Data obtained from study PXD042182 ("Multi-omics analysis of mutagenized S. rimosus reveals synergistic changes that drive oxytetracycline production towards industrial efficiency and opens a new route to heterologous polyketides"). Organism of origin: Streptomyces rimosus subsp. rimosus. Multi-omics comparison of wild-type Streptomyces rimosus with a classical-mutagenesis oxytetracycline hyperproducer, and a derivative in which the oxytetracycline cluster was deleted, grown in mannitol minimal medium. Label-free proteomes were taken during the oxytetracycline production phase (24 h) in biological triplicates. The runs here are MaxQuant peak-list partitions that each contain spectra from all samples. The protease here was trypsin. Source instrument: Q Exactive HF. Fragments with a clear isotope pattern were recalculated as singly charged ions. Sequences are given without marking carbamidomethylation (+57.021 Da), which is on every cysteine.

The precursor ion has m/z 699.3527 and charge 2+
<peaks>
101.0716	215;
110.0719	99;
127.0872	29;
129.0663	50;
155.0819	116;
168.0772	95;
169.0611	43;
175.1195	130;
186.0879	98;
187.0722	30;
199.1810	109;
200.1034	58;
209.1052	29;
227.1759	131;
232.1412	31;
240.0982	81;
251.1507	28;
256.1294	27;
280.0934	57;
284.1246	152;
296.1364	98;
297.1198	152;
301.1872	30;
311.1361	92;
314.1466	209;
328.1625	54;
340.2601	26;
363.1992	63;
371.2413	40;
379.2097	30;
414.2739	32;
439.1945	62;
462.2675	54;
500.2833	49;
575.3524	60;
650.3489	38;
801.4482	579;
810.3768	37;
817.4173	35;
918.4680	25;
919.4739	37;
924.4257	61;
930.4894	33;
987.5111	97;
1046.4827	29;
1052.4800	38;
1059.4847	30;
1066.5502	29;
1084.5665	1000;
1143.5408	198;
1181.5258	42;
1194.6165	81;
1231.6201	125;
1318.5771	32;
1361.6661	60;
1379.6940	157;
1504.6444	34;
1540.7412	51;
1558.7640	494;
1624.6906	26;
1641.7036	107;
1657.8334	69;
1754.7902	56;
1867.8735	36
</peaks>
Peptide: QGQPGEPELVSTR
How sure: 0.99
Formula: C58H96N18O22 | Calculated mass: 1396.6947 Da | Error: -2.7 ppm | Explained intensity: 53% | Bond coverage: 9 of 12 | Measured neutral mass: 1396.691 Da | Residues the ladder does not order: Q1-G2, P7-E8, S11-T12
Assignments:
<peaks>
101.0716	215 a1;
110.0719	99 ?;
127.0872	29 internal-PG-CO;
129.0663	50 ?;
155.0819	116 internal-PG;
168.0772	95 b2-H2O;
169.0611	43 b2-NH3;
175.1195	130 y1;
186.0879	98 b2;
187.0722	30 internal-GE;
199.1810	109 ?;
200.1034	58 ?;
209.1052	29 ?;
227.1759	131 ?;
232.1412	31 ?;
240.0982	81 ?;
251.1507	28 ?;
256.1294	27 ?;
280.0934	57 ?;
284.1246	152 internal-PGE;
296.1364	98 b3-H2O;
297.1198	152 b3-NH3;
301.1872	30 ?;
311.1361	92 ?;
314.1466	209 b3;
328.1625	54 ?;
340.2601	26 ?;
363.1992	63 y3;
371.2413	40 ?;
379.2097	30 ?;
414.2739	32 ?;
439.1945	62 ?;
462.2675	54 y4;
500.2833	49 ?;
575.3524	60 y5;
650.3489	38 ?;
801.4482	579 y7;
810.3768	37 ?;
817.4173	35 ?;
918.4680	25 ?;
919.4739	37 ?;
924.4257	61 ?;
930.4894	33 y8;
987.5111	97 y9;
1046.4827	29 ?;
1052.4800	38 ?;
1059.4847	30 ?;
1066.5502	29 y10-H2O;
1084.5665	1000 y10;
1143.5408	198 ?;
1181.5258	42 ?;
1194.6165	81 y11-H2O;
1231.6201	125 ?;
1318.5771	32 ?;
1361.6661	60 ?;
1379.6940	157 ?;
1504.6444	34 ?;
1540.7412	51 ?;
1558.7640	494 ?;
1624.6906	26 ?;
1641.7036	107 ?;
1657.8334	69 ?;
1754.7902	56 ?;
1867.8735	36 ?
</peaks>